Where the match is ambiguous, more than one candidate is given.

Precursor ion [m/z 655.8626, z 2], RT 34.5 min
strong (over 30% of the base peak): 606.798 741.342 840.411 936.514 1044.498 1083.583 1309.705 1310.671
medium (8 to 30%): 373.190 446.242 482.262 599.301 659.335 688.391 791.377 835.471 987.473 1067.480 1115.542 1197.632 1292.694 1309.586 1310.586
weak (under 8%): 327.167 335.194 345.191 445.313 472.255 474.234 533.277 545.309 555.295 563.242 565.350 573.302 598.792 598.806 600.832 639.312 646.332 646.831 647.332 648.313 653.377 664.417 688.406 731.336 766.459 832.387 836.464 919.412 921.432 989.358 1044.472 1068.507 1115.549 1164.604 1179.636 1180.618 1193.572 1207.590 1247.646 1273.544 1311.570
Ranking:
#1 LNFTFNEAVKK [0.99]
Modifications: none
Theoretical neutral mass: 1309.7030 Da
Precursor mass error: +5.8 ppm
Share of listed intensity explained: 18%
Backbone bonds with an ion: 7 of 10
Source protein: 3-oxoacyl-[acyl-carrier-protein] synthase 2 (fabF, A0A3M7TJD1)
Residues: 380-390
Precursor neutral mass: 1309.711 Da
Stretches of unproven order: N6-E7, A8-K10
Peak labels: y4 at 445.313 | y6 at 688.406 | y7 at 835.471 | y8 at 936.514 | y9 at 1083.583 | y10 at 1197.632 | b10 at 1164.604

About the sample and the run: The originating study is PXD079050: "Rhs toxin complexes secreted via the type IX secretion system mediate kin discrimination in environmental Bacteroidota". organism=Chryseobacterium nematophagum. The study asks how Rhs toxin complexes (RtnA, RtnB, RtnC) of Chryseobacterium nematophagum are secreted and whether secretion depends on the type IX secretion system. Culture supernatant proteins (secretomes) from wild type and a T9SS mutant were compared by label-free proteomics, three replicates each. Sample conditions: material: culture supernatant (secreted proteins); genotype: wild type; time: overnight culture; extract: TCA precipitation. Protease used: trypsin. Analysis was carried out on timsTOF HT.